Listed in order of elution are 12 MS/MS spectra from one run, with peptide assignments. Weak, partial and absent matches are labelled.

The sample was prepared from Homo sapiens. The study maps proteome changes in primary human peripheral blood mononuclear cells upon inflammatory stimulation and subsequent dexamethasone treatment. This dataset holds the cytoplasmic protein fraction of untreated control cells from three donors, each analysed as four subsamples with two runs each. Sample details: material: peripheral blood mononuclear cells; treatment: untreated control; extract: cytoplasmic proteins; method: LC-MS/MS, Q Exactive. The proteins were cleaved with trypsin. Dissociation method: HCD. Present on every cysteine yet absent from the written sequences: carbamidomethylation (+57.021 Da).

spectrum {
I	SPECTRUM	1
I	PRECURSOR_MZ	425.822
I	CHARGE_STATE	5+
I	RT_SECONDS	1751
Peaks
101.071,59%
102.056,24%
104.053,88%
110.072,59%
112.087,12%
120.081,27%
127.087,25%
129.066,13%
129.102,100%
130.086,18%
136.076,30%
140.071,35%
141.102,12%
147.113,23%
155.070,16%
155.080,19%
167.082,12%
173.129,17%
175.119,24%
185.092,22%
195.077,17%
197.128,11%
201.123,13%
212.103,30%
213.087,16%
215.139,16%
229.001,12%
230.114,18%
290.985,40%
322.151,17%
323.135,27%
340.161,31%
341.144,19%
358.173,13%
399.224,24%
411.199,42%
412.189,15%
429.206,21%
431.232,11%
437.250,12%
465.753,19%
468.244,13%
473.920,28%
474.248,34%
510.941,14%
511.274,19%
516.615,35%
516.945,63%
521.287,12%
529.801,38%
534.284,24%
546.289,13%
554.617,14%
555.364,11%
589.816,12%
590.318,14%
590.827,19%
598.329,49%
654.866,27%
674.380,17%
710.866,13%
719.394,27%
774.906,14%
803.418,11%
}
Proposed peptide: QTQAMQELHRVELEREK
P(correct): 99%
Calculated monoisotopic mass: 2124.0746 Da
Matched intensity: 53%
Source protein: GTPase IMAP family member 4 (GIMAP4, Q9NUV9)
Interpreted peaks: 147.113 -> y1, 674.380 -> y5, 803.418 -> y6, 529.801 -> y8++, 598.329 -> y9++, 399.224 -> y9+++, 654.866 -> y10++, 719.394 -> y11++, 230.114 -> b2, 358.173 -> b3, 429.206 -> b4, 129.102 -> y1-H2O, 130.086 -> y1-NH3, 521.287 -> y8-NH3++, 589.816 -> y9-NH3++, 774.906 -> y12-NH3++, 212.103 -> b2-H2O, 213.087 -> b2-NH3, 340.161 -> b3-H2O, 341.144 -> b3-NH3, 411.199 -> b4-H2O, 412.189 -> b4-NH3, 101.071 -> a1, 102.056 -> imm(E), 104.053 -> imm(M), 110.072 -> imm(H), 112.087 -> imm(R-NH3), 590.318 -> y9-NH3++ isotope

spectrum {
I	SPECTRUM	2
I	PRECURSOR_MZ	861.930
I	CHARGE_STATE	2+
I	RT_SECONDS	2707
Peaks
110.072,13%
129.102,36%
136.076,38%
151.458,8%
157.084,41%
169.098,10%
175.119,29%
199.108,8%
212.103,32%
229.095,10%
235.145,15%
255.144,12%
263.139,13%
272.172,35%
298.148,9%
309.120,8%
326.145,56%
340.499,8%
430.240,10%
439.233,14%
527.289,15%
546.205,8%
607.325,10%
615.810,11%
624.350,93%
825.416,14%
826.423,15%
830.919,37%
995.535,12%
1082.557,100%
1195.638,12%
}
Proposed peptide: NSPNNISGISNPPGTPR with an M+1 precursor
P(correct): 65%
Could also be: NSPN[Deamidated]NISGISNPPGTPR - 10%; NSPNN[Deamidated]ISGISNPPGTPR - 5%; N[Deamidated]SPNNISGISNPPGTPR - 5%
Source protein: Single-stranded DNA-binding protein 3 (SSBP3, Q9BWW4)
Interpreted peaks, taking the likeliest candidate: 175.119 -> y1, 272.172 -> y2, 430.240 -> y4, 527.289 -> y5, 624.350 -> y6, 825.416 -> y8, 995.535 -> y10, 1082.557 -> y11, 1195.638 -> y12, 255.144 -> y2-NH3, 607.325 -> y6-NH3, 199.108 -> int(TP), 212.103 -> int(PN), 326.145 -> int(PNN), 439.233 -> int(PNNI), 826.423 -> y8 isotope

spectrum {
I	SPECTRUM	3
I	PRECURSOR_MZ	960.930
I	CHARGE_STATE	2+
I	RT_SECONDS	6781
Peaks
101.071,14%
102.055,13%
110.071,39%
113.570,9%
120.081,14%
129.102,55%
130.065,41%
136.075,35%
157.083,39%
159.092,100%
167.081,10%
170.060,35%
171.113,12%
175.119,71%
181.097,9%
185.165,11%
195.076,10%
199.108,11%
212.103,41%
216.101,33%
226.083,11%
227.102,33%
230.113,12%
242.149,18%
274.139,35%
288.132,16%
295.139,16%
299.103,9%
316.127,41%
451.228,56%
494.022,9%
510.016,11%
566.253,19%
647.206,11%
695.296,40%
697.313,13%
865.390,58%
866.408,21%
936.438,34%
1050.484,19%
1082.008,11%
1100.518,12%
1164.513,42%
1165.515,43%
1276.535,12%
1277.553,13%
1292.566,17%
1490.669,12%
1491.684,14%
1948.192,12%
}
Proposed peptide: WENPTQNNAGLEDFER with an M+1 precursor
P(correct): 85%
Calculated monoisotopic mass: 1918.8446 Da
Matched intensity: 58%
Source protein: cAMP-dependent protein kinase catalytic subunit beta (PRKACB, P22694)
Interpreted peaks: 175.119 -> y1, 451.228 -> y3, 566.253 -> y4, 695.296 -> y5, 865.390 -> y7, 936.438 -> y8, 1050.484 -> y9, 1164.513 -> y10, 1292.566 -> y11, 697.313 -> y12++, 1490.669 -> y13, 316.127 -> b2, 288.132 -> a2, 171.113 -> int(GL), 181.097 -> int(PT-H2O), 199.108 -> int(PT), 212.103 -> int(NP), 230.113 -> int(TQ), 242.149 -> int(AGL), 101.071 -> imm(Q), 102.055 -> imm(E), 120.081 -> imm(F), 159.092 -> imm(W), 1165.515 -> y10 isotope, 1491.684 -> y13 isotope

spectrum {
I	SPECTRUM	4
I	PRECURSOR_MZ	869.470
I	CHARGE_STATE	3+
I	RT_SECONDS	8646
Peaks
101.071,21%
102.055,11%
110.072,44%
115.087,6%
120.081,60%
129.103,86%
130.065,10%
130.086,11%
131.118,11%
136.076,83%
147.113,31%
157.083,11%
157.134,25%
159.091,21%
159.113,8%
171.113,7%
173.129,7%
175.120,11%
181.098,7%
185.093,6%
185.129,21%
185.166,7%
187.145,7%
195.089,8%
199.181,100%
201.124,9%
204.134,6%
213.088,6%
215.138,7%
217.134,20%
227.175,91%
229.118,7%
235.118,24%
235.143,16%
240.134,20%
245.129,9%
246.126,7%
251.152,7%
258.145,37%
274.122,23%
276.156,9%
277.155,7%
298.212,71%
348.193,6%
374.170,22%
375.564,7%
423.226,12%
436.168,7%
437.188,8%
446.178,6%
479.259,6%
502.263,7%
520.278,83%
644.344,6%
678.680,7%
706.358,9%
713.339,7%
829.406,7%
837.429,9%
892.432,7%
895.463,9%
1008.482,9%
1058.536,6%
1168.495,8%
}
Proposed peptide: LLALYNQGHIKPHIDSVWPFEK with an M+1 precursor
P(correct): 90%
Calculated monoisotopic mass: 2604.3853 Da
Matched intensity: 77%
Source protein: Synaptic vesicle membrane protein VAT-1 homolog (VAT1, Q99536)
Interpreted peaks: 147.113 -> y1, 276.156 -> y2, 423.226 -> y3, 520.278 -> y4, 706.358 -> y5, 227.175 -> b2, 298.212 -> b3, 129.103 -> y1-H2O, 130.086 -> y1-NH3, 258.145 -> y2-H2O, 502.263 -> y4-H2O, 199.181 -> a2, 157.134 -> int(LA-CO), 185.129 -> int(LA), 195.089 -> int(GH), 201.124 -> int(ID-CO), 217.134 -> int(PF-CO), 229.118 -> int(ID), 235.118 -> int(PH), 245.129 -> int(PF), 251.152 -> int(HI), 277.155 -> int(LY), 348.193 -> int(ALY), 374.170 -> int(PFE), 437.188 -> int(NQGH), 101.071 -> imm(Q), 102.055 -> imm(E), 110.072 -> imm(H), 120.081 -> imm(F), 136.076 -> imm(Y), 159.091 -> imm(W)

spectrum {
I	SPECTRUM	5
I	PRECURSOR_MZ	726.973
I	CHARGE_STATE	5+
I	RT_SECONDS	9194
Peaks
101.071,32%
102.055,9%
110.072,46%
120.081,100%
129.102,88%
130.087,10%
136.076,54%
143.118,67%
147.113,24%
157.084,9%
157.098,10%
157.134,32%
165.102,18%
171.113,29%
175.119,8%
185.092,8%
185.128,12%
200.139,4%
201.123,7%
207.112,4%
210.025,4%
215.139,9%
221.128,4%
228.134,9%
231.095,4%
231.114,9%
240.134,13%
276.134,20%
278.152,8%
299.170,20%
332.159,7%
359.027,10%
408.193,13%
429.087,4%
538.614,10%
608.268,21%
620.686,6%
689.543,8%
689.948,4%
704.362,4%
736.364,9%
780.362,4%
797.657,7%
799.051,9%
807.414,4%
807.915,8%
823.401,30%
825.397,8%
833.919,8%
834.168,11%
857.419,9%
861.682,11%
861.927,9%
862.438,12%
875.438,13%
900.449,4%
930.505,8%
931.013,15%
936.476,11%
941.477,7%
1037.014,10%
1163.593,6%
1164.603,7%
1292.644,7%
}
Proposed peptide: AVQFTEEKLGQAEKTELDAHLENLLSKAECTK
P(correct): 90%
Calculated monoisotopic mass: 3629.8247 Da
Matched intensity: 62%
Source protein: Endophilin-B1 (SH3GLB1, Q9Y371)
Interpreted peaks: 147.113 -> y1, 408.193 -> y3, 608.268 -> y5, 736.364 -> y6, 823.401 -> y7, 936.476 -> y8, 1163.593 -> y10, 1292.644 -> y11, 807.414 -> y14++, 538.614 -> y14+++, 862.438 -> y23+++, 171.113 -> b2, 299.170 -> b3, 129.102 -> y1-H2O, 130.087 -> y1-NH3, 143.118 -> a2, 200.139 -> int(KA), 201.123 -> int(LS), 228.134 -> int(VQ), 231.095 -> int(TE), 276.134 -> int(QF), 101.071 -> imm(Q), 102.055 -> imm(E), 110.072 -> imm(H), 120.081 -> imm(F), 807.915 -> y14++ isotope, 1164.603 -> y10 isotope

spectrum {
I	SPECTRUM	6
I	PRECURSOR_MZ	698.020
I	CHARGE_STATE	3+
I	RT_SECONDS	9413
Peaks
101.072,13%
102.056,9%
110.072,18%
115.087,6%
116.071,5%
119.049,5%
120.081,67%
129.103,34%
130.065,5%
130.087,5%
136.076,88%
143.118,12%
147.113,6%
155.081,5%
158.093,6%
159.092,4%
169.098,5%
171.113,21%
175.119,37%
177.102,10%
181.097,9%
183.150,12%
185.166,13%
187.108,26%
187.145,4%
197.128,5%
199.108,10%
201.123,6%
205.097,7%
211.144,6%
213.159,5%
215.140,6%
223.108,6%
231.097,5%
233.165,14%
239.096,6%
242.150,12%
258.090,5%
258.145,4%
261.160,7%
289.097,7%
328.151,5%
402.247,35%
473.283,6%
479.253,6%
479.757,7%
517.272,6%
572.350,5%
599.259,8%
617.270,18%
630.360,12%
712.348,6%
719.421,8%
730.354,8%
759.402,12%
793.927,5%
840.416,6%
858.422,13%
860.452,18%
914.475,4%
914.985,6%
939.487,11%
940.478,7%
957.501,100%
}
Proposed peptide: VAASCGAIQYIPTELDQVR with an M+1 precursor
P(correct): 85%
Could also be: VAASCGAIQ[Deamidated]YIPTELDQVR - 5%
Calculated monoisotopic mass: 2090.0466 Da
Matched intensity: 62%
Source protein: Eukaryotic translation initiation factor 3 subunit M (EIF3M, Q7L2H7)
Interpreted peaks, taking the likeliest candidate: 175.119 -> y1, 402.247 -> y3, 517.272 -> y4, 630.360 -> y5, 759.402 -> y6, 860.452 -> y7, 957.501 -> y8, 479.253 -> y8++, 171.113 -> b2, 242.150 -> b3, 617.270 -> b7, 730.354 -> b8, 858.422 -> b9, 158.093 -> y1-NH3, 939.487 -> y8-H2O, 940.478 -> y8-NH3, 599.259 -> b7-H2O, 712.348 -> b8-H2O, 840.416 -> b9-H2O, 143.118 -> a2, 181.097 -> int(PT-H2O), 183.150 -> int(IP-CO), 199.108 -> int(PT), 211.144 -> int(IP), 231.097 -> int(TE), 289.097 -> int(CGA), 328.151 -> int(PTE), 101.072 -> imm(Q), 102.056 -> imm(E), 136.076 -> imm(Y), 479.757 -> y8++ isotope

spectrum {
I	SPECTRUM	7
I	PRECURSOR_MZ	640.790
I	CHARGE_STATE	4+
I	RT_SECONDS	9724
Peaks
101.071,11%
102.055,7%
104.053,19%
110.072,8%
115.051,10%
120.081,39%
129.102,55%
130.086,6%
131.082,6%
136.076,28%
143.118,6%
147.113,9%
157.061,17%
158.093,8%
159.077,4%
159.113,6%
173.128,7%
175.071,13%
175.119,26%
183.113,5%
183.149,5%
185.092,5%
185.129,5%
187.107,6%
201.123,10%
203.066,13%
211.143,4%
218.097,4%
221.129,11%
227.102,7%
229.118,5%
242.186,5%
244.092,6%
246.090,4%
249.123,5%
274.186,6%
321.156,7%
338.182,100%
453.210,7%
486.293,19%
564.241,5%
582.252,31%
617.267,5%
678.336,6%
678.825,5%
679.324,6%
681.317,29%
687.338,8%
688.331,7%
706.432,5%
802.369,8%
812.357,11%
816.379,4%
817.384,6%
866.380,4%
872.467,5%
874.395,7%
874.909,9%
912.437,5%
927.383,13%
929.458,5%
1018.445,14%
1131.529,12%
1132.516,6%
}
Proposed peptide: SDQSRLDSELKNMQDMVEDYR with an M+1 precursor
P(correct): 55%
Could also be: SDQSRLDSELKN[Deamidated]MQDMVEDYR - 20%; SDQSRLDSELKNMQ[Deamidated]DMVEDYR - 10%
Source protein: Keratin, type II cytoskeletal 1 (KRT1, P04264)
Interpreted peaks, taking the likeliest candidate: 175.119 -> y1, 338.182 -> y2, 453.210 -> y3, 582.252 -> y4, 681.317 -> y5, 812.357 -> y6, 927.383 -> y7, 203.066 -> b2, 687.338 -> b6, 802.369 -> b7, 1018.445 -> b9, 1131.529 -> b10, 874.395 -> b15++, 158.093 -> y1-NH3, 321.156 -> y2-NH3, 564.241 -> y4-H2O, 678.336 -> b12-H2O++, 678.825 -> b12-NH3++, 175.071 -> a2, 201.123 -> int(LD-CO), 218.097 -> int(NM-CO), 229.118 -> int(LD), 242.186 -> int(LK), 244.092 -> int(DQ), 246.090 -> int(NM), 101.071 -> imm(Q), 102.055 -> imm(E), 104.053 -> imm(M), 136.076 -> imm(Y), 679.324 -> b12-NH3++ isotope

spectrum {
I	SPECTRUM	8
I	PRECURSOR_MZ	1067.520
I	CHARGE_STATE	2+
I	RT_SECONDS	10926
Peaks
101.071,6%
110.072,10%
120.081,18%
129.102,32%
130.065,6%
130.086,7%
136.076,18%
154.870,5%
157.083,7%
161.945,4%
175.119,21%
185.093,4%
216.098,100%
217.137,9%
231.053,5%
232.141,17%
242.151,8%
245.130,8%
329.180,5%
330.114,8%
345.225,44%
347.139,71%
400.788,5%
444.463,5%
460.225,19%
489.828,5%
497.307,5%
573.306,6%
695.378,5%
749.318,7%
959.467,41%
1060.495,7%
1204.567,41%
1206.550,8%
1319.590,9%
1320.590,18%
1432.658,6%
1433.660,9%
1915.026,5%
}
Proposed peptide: TNMLLQLDGSTPICEDIGR with an M+1 precursor
P(correct): 90%
Calculated monoisotopic mass: 2132.0242 Da
Matched intensity: 71%
Source protein: Mitochondrial-processing peptidase subunit beta (PMPCB, O75439)
Interpreted peaks: 175.119 -> y1, 232.141 -> y2, 345.225 -> y3, 749.318 -> y6, 959.467 -> y8, 1204.567 -> y11, 1319.590 -> y12, 216.098 -> b2, 347.139 -> b3, 460.225 -> b4, 573.306 -> b5, 330.114 -> b3-NH3, 217.137 -> int(ML-CO), 242.151 -> int(LQ), 245.130 -> int(ML), 101.071 -> imm(Q), 1320.590 -> y12 isotope

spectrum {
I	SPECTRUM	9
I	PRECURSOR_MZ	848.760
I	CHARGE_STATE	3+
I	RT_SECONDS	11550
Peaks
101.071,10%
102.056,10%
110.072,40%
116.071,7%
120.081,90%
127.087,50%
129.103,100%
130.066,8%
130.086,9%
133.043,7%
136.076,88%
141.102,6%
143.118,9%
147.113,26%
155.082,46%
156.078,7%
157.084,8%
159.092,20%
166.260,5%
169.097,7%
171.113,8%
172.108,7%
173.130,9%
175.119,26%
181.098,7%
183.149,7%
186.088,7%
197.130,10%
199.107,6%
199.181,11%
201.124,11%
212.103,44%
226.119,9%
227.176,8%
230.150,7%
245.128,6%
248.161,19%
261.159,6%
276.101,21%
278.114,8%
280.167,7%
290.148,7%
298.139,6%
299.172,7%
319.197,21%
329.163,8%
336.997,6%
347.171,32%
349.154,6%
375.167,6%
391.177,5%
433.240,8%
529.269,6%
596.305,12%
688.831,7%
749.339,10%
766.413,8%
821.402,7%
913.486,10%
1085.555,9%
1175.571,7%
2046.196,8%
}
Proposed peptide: GPGYGIMSIRVDGNDVFAVYNATK
P(correct): 90%
Calculated monoisotopic mass: 2543.2479 Da
Matched intensity: 65%
Source protein: 2-oxoisovalerate dehydrogenase subunit alpha, mitochondrial (BCKDHA, P12694)
Interpreted peaks: 147.113 -> y1, 248.161 -> y2, 319.197 -> y3, 433.240 -> y4, 596.305 -> y5, 766.413 -> y7, 913.486 -> y8, 1085.555 -> y20++, 155.082 -> b2, 212.103 -> b3, 375.167 -> b4, 129.103 -> y1-H2O, 130.086 -> y1-NH3, 230.150 -> y2-H2O, 116.071 -> y2-NH3++, 127.087 -> a2, 347.171 -> a4, 143.118 -> int(GI-CO), 171.113 -> int(GI), 173.130 -> int(SI-CO), 186.088 -> int(NA), 201.124 -> int(SI), 278.114 -> int(YN), 349.154 -> int(YNA), 120.081 -> imm(F), 136.076 -> imm(Y)

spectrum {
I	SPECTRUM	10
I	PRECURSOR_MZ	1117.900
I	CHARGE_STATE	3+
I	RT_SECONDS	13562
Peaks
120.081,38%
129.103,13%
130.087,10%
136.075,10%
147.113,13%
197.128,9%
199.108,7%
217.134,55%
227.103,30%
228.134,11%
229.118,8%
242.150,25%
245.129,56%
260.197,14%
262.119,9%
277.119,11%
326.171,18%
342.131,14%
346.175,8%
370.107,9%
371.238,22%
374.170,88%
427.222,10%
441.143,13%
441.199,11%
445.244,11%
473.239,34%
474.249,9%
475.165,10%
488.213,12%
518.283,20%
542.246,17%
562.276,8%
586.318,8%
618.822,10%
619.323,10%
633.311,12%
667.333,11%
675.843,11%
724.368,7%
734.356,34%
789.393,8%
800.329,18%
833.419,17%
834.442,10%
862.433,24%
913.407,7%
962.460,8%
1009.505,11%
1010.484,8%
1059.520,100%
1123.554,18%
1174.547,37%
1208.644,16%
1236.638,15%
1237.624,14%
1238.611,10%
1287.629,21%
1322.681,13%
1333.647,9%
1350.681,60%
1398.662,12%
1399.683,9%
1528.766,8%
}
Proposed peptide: LTRPGSSYFNLNPFEVLQIDPEVTDEEIK with an M+1 precursor
P(correct): 90%
Calculated monoisotopic mass: 3349.6718 Da
Matched intensity: 90%
Source protein: DnaJ homolog subfamily C member 8 (DNAJC8, O75937)
Interpreted peaks: 147.113 -> y1, 260.197 -> y2, 518.283 -> y4, 633.311 -> y5, 734.356 -> y6, 833.419 -> y7, 962.460 -> y8, 1059.520 -> y9, 1174.547 -> y10, 1287.629 -> y11, 1528.766 -> y13, 371.238 -> b3, 862.433 -> b8, 1009.505 -> b9, 1123.554 -> b10, 562.276 -> b10++, 1236.638 -> b11, 618.822 -> b11++, 1350.681 -> b12, 675.843 -> b12++, 724.368 -> b13++, 129.103 -> y1-H2O, 130.087 -> y1-NH3, 1398.662 -> y12-NH3, 197.128 -> b2-H2O, 1333.647 -> b12-NH3, 667.333 -> b12-NH3++, 789.393 -> b14-NH3++, 834.442 -> a8, 1208.644 -> a11, 1322.681 -> a12, 199.108 -> int(PE-CO), 217.134 -> int(PF-CO), 227.103 -> int(PE), 228.134 -> int(NL), 229.118 -> int(EV), 242.150 -> int(LQ), 245.129 -> int(PF), 262.119 -> int(FN), 277.119 -> int(FE), 326.171 -> int(IDP), 342.131 -> int(DPE), 374.170 -> int(PFE), 427.222 -> int(PEVT), 441.199 -> int(DPEV), 473.239 -> int(PFEV), 475.165 -> int(TDEE), 488.213 -> int(NPFE), 542.246 -> int(PEVTD), 120.081 -> imm(F), 136.075 -> imm(Y), 619.323 -> b11++ isotope

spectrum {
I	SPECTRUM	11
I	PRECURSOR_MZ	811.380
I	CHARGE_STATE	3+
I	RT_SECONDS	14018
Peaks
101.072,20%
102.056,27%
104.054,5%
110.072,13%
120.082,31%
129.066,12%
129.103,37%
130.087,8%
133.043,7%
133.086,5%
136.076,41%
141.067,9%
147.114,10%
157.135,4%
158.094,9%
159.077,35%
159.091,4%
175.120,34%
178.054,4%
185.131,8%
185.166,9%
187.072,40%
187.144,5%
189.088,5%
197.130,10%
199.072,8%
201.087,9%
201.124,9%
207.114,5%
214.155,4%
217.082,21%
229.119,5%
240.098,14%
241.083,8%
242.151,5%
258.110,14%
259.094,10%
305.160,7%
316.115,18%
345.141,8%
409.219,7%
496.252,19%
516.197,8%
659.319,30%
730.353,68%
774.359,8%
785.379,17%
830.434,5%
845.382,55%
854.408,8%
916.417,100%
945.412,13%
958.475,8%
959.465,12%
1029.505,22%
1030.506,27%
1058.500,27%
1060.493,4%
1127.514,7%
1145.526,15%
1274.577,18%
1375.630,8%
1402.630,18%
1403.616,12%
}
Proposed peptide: DAEEALRCLSEQIADAYSSFR with an M+1 precursor
P(correct): 90%
Calculated monoisotopic mass: 2430.1122 Da
Matched intensity: 81%
Source protein: Torsin-1A-interacting protein 1 (TOR1AIP1, Q5JTV8)
Interpreted peaks: 175.120 -> y1, 409.219 -> y3, 496.252 -> y4, 659.319 -> y5, 730.353 -> y6, 845.382 -> y7, 916.417 -> y8, 1029.505 -> y9, 958.475 -> y16++, 187.072 -> b2, 316.115 -> b3, 516.197 -> b5, 785.379 -> b7, 945.412 -> b8, 1058.500 -> b9, 1145.526 -> b10, 1274.577 -> b11, 1402.630 -> b12, 158.094 -> y1-NH3, 305.160 -> y2-NH3, 1127.514 -> b10-H2O, 159.077 -> a2, 1030.506 -> a9, 157.135 -> int(AL-CO), 185.131 -> int(AL), 189.088 -> int(SE-CO), 199.072 -> int(SE-H2O), 201.087 -> int(AE), 201.124 -> int(LS), 214.155 -> int(QI-CO), 217.082 -> int(SE), 240.098 -> int(EQ-H2O), 241.083 -> int(EE-H2O), 242.151 -> int(QI), 258.110 -> int(EQ), 259.094 -> int(EE), 345.141 -> int(SEQ), 101.072 -> imm(Q), 102.056 -> imm(E), 120.082 -> imm(F), 133.043 -> imm(C(cam)), 136.076 -> imm(Y)

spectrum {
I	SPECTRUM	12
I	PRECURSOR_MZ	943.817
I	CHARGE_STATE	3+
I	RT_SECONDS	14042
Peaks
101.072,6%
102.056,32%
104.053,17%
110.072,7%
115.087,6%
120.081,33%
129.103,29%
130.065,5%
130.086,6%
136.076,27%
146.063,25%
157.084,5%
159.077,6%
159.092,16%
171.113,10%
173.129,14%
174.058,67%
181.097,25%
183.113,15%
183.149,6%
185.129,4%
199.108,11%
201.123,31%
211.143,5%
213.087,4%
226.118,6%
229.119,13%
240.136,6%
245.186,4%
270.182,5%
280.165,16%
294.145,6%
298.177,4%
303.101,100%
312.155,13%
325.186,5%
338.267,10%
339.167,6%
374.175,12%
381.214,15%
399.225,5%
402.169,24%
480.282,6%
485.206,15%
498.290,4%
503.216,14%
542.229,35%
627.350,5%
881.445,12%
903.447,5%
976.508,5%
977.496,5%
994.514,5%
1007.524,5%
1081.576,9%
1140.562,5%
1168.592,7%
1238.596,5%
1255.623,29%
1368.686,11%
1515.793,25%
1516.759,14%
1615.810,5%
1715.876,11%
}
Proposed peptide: [Acetyl]-MEVTGVSAPTVTVFISSSLNTFRSEK
P(correct): 90%
Calculated monoisotopic mass: 2828.4266 Da
Matched intensity: 76%
Source protein: Tubulin-folding cofactor B (TBCB, Q99426)
Interpreted peaks: 881.445 -> y7, 994.514 -> y8, 1081.576 -> y9, 1168.592 -> y10, 1255.623 -> y11, 1368.686 -> y12, 1515.793 -> y13, 1715.876 -> y15, 174.058 -> b1, 303.101 -> b2, 402.169 -> b3, 503.216 -> b4, 129.103 -> y1-H2O, 130.086 -> y1-NH3, 976.508 -> y8-H2O, 977.496 -> y8-NH3, 1238.596 -> y11-NH3, 485.206 -> b4-H2O, 542.229 -> b5-H2O, 146.063 -> a1, 374.175 -> a3, 159.077 -> int(TG), 171.113 -> int(PT-CO), 173.129 -> int(VT-CO), 181.097 -> int(PT-H2O), 183.113 -> int(VT-H2O), 199.108 -> int(PT), 201.123 -> int(VT), 229.119 -> int(EV), 280.165 -> int(PTV-H2O), 298.177 -> int(PTV), 399.225 -> int(PTVT), 498.290 -> int(PTVTV), 102.056 -> imm(E), 104.053 -> imm(M), 120.081 -> imm(F)